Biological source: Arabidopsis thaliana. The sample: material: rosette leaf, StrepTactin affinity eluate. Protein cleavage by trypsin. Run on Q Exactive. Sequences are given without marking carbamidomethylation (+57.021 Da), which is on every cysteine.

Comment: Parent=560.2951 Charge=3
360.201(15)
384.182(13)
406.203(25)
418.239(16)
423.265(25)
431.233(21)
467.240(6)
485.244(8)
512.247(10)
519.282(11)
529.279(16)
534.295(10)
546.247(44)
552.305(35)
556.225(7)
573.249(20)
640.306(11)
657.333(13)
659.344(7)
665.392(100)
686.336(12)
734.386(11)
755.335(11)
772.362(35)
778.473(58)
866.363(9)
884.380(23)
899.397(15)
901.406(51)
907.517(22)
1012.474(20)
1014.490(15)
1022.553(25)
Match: KSANQQN[Deamidated]EILEYLK
Est. probability: 99%
Modifications: deamidation on N7 | Formula: C73H119N19O26 | Theoretical neutral mass: 1677.8574 Da | Precursor mass error: +3.6 ppm | Intensity explained: 66% | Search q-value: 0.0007 | Measured neutral mass: 1677.863 Da
Matched peaks: y5 = 665.392; y6 = 778.473; b8 = 901.406; y4 = 552.305; b7 = 772.362; y8 = 1022.553; y3 = 423.265; b8-NH3 = 884.380; y7 = 907.517; b5 = 529.279; b9 = 1014.490; b6 = 657.333; b7-NH3 = 755.335; int. ILEY = 519.282; b6-NH3 = 640.306; b5-NH3 = 512.247; y4-H2O = 534.295